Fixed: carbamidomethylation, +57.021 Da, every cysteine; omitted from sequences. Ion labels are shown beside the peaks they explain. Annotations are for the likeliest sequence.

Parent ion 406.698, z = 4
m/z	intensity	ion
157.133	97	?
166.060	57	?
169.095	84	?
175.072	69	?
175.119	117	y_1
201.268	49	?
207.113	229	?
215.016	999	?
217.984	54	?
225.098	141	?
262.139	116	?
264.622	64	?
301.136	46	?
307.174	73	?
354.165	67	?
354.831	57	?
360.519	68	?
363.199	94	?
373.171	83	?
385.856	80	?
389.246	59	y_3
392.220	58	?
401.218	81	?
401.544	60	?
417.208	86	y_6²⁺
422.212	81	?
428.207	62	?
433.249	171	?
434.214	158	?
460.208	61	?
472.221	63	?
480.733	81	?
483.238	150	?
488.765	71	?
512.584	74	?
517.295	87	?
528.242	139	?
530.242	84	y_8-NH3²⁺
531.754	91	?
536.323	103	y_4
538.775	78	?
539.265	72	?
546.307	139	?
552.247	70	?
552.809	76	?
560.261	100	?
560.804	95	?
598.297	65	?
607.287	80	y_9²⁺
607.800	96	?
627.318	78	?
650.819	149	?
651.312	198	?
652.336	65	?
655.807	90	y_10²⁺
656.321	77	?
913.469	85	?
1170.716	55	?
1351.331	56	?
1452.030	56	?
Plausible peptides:
  ANKPHQDCHFTIR, 0.80
Observed mass: 1622.763 Da

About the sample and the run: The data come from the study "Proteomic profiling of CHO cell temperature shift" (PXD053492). Organism of origin: Cricetulus griseus. The sample: strain: CHO-K1 (monoclonal antibody producing); material: cells; medium: SFM-II; treatment: 37 °C (no shift). Proteolytic enzyme: trypsin. How were the spectra acquired? On Orbitrap Eclipse, using HCD.